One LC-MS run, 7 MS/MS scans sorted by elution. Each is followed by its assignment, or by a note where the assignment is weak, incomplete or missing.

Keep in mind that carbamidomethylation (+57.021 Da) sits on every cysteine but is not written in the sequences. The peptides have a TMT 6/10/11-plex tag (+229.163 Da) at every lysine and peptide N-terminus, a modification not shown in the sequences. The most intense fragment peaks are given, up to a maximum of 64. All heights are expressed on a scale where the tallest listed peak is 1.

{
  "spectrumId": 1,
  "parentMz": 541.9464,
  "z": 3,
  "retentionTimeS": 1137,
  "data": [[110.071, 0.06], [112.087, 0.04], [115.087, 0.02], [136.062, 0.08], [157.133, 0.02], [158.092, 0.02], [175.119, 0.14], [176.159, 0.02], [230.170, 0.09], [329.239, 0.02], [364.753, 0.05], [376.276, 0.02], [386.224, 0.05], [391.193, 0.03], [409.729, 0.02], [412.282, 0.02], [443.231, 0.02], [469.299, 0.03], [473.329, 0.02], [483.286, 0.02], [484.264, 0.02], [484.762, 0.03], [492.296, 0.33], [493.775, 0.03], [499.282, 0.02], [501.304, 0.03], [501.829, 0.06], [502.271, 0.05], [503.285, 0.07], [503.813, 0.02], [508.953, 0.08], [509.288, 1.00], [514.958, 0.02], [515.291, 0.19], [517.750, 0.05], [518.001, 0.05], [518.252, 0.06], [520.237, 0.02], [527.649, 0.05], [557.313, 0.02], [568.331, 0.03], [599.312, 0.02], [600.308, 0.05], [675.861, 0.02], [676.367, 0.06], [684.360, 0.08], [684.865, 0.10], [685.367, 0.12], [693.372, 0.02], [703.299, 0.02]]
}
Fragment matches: 175.12 -> y_1+; 391.19 -> y_3+; 520.24 -> y_4+; 329.24 -> b_1+; 412.28 -> b_3++; 469.30 -> b_4++; 158.09 -> y_1-NH3+; 703.30 -> y_6-H3PO4+; 599.31 -> y_8-H3PO4++; 503.81 -> b_5-H3PO4++; 568.33 -> b_6-H3PO4++; 676.37 -> b_8-H3PO4++; 509.29 -> precursor-H3PO4+++; 110.07 -> Imm-H; 112.09 -> Imm-R-NH3; 230.17 -> whole tag
Best hit: VKHNS[+79.9663]ESER, 99%
Modified residues: phosphorylation on S5
Elemental formula: C59[13C]8H113N18[15N]2O24P
Precursor mass error: -0.6 ppm
Backbone bonds with an ion: 6 of 8
Measured neutral mass: 1622.817 Da

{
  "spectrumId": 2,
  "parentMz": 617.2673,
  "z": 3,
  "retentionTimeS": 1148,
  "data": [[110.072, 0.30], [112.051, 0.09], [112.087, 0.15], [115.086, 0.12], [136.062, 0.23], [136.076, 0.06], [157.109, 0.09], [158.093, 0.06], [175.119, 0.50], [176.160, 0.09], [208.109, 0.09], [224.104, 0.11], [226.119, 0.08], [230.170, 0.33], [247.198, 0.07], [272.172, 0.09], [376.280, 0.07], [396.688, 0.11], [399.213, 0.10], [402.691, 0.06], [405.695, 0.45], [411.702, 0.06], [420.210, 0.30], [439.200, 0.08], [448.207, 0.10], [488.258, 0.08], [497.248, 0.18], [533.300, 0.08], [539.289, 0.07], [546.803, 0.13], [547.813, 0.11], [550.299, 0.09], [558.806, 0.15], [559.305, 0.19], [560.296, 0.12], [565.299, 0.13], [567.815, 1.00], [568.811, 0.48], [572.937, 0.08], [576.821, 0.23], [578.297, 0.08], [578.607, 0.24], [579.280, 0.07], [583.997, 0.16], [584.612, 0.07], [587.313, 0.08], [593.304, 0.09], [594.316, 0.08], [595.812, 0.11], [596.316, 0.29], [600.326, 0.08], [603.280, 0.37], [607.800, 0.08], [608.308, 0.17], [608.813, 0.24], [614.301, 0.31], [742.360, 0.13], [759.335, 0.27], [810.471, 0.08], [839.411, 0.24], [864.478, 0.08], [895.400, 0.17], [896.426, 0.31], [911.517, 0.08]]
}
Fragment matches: 175.12 -> y_1+; 399.21 -> y_3+; 614.30 -> y_5+; 742.36 -> y_6+; 839.41 -> y_7+; 420.21 -> y_7++; 896.43 -> y_8+; 497.25 -> y_9++; 488.26 -> b_2+; 603.28 -> b_3+; 157.11 -> y_1-H2O+; 158.09 -> y_1-NH3+; 759.34 -> b_5-H3PO4+; 584.61 -> precursor-H3PO4+++; 110.07 -> Imm-H; 112.09 -> Imm-R-NH3; 230.17 -> whole tag
Best hit: EEDSS[+79.9663]PGPQSQSHR, 80%; alternatively EEDS[+79.9663]SPGPQSQSHR, 20%
Positional isomers that this scan does not fully resolve.
Measured neutral mass: 1848.780 Da

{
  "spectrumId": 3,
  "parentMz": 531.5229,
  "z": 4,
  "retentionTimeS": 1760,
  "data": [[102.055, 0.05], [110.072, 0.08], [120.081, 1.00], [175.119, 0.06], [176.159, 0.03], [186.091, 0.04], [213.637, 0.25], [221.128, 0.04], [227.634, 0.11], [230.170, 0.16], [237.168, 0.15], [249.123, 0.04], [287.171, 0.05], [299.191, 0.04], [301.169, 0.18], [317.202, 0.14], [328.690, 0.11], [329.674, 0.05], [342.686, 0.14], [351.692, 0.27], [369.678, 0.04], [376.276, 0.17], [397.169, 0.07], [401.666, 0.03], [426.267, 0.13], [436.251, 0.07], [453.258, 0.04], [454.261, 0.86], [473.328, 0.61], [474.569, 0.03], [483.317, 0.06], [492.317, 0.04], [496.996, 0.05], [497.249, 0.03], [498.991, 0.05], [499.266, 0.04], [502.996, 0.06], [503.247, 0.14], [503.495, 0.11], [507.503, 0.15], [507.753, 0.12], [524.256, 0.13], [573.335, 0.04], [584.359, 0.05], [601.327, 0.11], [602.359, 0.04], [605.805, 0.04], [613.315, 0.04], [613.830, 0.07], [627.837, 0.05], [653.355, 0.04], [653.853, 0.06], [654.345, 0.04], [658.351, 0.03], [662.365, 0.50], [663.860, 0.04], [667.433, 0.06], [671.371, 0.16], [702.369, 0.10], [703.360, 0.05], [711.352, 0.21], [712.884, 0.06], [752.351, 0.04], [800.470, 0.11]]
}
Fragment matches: 376.28 -> y_1+; 473.33 -> y_2+; 237.17 -> y_2++; 800.47 -> y_5+; 605.81 -> y_8++; 711.35 -> y_10++; 474.57 -> y_10+++; 317.20 -> b_1+; 454.26 -> b_2+; 227.63 -> b_2++; 601.33 -> b_3+; 301.17 -> b_3++; 351.69 -> b_4++; 584.36 -> y_3-H2O+; 662.37 -> y_10-H3PO4++; 712.88 -> y_11-H3PO4++; 436.25 -> b_2-H2O+; 342.69 -> b_4-H2O++; 613.32 -> b_9-H3PO4++; 752.35 -> b_11-H2O++; 426.27 -> a_2+; 573.34 -> a_3+; 221.13 -> internal-FT-CO; 249.12 -> internal-FT; 102.06 -> Imm-E; 110.07 -> Imm-H; 120.08 -> Imm-F; 230.17 -> whole tag
Best hit: SHFTPNSRS[+79.9663]PTEPK, 80%; alternatively SHFTPNS[+79.9663]RSPTEPK, 15%
Positional isomers that this scan does not fully resolve.
Measured neutral mass: 2122.062 Da

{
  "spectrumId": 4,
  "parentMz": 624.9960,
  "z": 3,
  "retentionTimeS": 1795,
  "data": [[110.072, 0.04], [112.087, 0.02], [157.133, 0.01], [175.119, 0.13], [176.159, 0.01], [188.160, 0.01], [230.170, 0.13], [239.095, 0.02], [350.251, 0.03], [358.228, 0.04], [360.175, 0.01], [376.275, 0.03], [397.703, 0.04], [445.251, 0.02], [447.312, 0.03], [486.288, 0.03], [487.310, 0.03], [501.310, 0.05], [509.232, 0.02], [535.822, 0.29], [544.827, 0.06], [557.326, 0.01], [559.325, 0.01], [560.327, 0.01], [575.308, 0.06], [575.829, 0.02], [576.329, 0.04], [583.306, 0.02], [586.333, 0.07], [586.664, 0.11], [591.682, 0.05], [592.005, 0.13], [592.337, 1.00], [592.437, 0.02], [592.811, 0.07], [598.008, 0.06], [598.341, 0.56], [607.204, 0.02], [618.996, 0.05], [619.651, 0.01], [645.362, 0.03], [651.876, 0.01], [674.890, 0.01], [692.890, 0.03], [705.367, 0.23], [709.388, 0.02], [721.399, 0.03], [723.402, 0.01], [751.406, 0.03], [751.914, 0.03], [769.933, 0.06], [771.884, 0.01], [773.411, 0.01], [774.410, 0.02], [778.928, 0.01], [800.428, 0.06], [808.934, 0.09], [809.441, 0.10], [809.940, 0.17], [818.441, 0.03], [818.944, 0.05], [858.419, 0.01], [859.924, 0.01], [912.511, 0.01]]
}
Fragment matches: 175.12 -> y_1+; 445.25 -> y_4+; 705.37 -> y_6+; 358.23 -> b_1+; 486.29 -> b_2+; 557.33 -> b_3+; 501.31 -> b_5++; 771.88 -> b_9++; 645.36 -> y_10-H3PO4++; 709.39 -> y_11-H3PO4++; 535.82 -> b_6-H3PO4++; 751.41 -> b_10-H3PO4++; 592.34 -> precursor-H3PO4+++; 619.00 -> precursor-H2O+++; 112.09 -> Imm-R-NH3; 230.17 -> whole tag; 751.91 -> b_10-H3PO4++ iso1
Best hit: QQASKS[+79.9663]PYNGVR, 95%
Modified residues: phosphorylation on S6
Elemental formula: C72[13C]8H132N21[15N]2O26P
Precursor mass error: +0.1 ppm
Backbone bonds with an ion: 8 of 11
Measured neutral mass: 1871.966 Da

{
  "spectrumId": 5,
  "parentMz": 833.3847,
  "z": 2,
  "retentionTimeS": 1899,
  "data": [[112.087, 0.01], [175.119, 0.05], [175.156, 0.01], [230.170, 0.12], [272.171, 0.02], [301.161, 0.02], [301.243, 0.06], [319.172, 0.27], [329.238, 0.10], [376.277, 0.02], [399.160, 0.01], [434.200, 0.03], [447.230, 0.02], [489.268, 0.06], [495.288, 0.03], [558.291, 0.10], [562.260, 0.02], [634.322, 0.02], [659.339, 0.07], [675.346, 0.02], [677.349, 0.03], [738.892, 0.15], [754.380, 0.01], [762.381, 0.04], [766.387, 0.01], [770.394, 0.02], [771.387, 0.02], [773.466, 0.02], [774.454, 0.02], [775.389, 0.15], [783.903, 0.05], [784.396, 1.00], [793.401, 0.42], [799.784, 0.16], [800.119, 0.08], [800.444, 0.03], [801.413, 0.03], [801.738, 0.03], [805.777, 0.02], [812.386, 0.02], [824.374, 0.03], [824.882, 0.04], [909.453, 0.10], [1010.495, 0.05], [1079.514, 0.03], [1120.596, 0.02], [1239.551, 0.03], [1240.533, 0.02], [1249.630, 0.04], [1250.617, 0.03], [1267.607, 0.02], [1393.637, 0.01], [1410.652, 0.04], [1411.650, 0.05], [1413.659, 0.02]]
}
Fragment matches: 175.12 -> y_1+; 319.17 -> y_3+; 434.20 -> y_4+; 562.26 -> y_5+; 675.35 -> y_6+; 812.39 -> y_7+; 909.45 -> y_8+; 1010.50 -> y_9+; 329.24 -> b_1+; 489.27 -> b_2+; 301.16 -> y_3-H2O+; 1079.51 -> y_10-H3PO4+; 1239.55 -> y_11-H3PO4+; 558.29 -> b_3-H3PO4+; 659.34 -> b_4-H3PO4+; 447.23 -> b_6-H3PO4++; 1249.63 -> b_9-H3PO4+; 301.24 -> a_1+; 784.40 -> precursor-H3PO4++; 824.37 -> precursor-H2O++; 824.88 -> precursor-NH3++; 112.09 -> Imm-R-NH3; 230.17 -> whole tag
Best hit: VCS[+79.9663]TPHIQDGSR, 98%
Modified residues: phosphorylation on S3
Elemental formula: C62[13C]4H110N20[15N]O25PS
Precursor mass error: +0.2 ppm
Backbone bonds with an ion: 10 of 11
Measured neutral mass: 1664.755 Da

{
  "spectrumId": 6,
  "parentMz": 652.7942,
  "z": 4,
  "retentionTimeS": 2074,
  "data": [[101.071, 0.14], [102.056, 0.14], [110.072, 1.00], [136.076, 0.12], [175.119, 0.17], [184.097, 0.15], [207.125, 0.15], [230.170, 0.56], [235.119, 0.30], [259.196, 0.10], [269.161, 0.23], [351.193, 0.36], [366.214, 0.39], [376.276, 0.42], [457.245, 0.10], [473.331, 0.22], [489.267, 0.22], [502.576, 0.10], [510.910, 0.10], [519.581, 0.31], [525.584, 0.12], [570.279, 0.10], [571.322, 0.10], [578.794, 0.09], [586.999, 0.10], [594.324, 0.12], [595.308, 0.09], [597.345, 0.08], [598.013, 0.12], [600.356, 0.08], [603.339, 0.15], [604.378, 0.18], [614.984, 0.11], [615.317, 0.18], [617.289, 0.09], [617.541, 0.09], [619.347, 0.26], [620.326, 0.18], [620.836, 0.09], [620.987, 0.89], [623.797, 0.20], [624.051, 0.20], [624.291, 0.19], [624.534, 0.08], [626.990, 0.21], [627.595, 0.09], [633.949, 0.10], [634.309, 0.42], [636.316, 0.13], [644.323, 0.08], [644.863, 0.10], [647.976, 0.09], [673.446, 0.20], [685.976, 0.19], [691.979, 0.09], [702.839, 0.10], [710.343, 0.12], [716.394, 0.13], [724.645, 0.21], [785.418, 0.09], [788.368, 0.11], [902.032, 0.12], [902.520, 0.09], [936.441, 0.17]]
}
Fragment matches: 269.16 -> y_2+; 366.21 -> y_3+; 710.34 -> y_7+; 936.44 -> y_9+; 351.19 -> b_4++; 570.28 -> b_8++; 634.31 -> b_9++; 702.84 -> b_10++; 502.58 -> b_11+++; 724.65 -> b_17+++; 101.07 -> Imm-Q; 102.06 -> Imm-E; 110.07 -> Imm-H; 136.08 -> Imm-Y; 230.17 -> whole tag
Best hit: RAEDSYTSQHTS[+79.9663]PESEGAPHL, 90%; alternatively RAEDSYTSQHT[+79.9663]SPESEGAPHL, 10%
Positional isomers that this scan does not fully resolve.
Modified residues: phosphorylation on S12
Elemental formula: C103[13C]4H164N30[15N]O43P
Precursor mass error: +1.4 ppm
Backbone bonds with an ion: 10 of 20
Measured neutral mass: 2607.148 Da

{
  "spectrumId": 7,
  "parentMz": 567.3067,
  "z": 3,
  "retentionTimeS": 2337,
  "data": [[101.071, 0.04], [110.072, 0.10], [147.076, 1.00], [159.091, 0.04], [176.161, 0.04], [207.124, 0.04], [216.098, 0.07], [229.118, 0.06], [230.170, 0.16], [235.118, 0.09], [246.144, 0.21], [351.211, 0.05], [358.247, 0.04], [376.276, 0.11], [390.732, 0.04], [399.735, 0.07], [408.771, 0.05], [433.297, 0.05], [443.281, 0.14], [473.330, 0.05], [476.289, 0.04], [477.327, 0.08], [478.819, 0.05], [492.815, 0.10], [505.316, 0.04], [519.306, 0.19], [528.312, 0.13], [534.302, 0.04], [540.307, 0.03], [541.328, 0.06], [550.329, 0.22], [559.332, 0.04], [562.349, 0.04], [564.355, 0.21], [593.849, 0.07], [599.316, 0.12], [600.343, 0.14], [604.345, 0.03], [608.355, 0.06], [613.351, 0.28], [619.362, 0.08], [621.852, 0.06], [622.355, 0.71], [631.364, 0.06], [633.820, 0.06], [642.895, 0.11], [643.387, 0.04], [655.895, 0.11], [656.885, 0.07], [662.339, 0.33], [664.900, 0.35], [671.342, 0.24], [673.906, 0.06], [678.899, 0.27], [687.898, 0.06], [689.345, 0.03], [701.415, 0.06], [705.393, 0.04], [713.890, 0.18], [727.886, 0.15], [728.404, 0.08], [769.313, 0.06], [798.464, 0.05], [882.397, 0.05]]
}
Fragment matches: 147.08 -> y_1+; 246.14 -> y_2+; 358.25 -> b_2++; 408.77 -> b_3++; 599.32 -> b_6++; 671.34 -> b_8++; 727.89 -> b_9++; 229.12 -> y_2-NH3+; 443.28 -> b_4-H3PO4++; 492.82 -> b_5-H3PO4++; 550.33 -> b_6-H3PO4++; 593.85 -> b_7-H3PO4++; 622.36 -> b_8-H3PO4++; 662.34 -> b_8-H2O++; 678.90 -> b_9-H3PO4++; 101.07 -> Imm-Q; 230.17 -> whole tag
Best hit: KQTS[+79.9663]VDSGIVQ, 95%
Modified residues: phosphorylation on S4
Elemental formula: C64[13C]8H125N16[15N]2O26P
Precursor mass error: +1.4 ppm
Backbone bonds with an ion: 6 of 10
Measured neutral mass: 1698.898 Da

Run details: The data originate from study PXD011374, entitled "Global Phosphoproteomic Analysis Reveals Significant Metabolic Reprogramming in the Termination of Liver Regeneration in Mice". Biological source: Mus musculus. The study maps protein phosphorylation in mouse liver at day 5 after partial hepatectomy, the termination phase of liver regeneration. It compares this with control liver. Samples were TMT-labelled and pooled, fractionated by high-pH reverse-phase chromatography, and phosphopeptides were enriched before LC-MS/MS. Experimental condition: material: liver; extract: phosphopeptides (IMAC enrichment). Digest: trypsin. Spectra were acquired by HCD fragmentation; the instrument was Q Exactive Plus.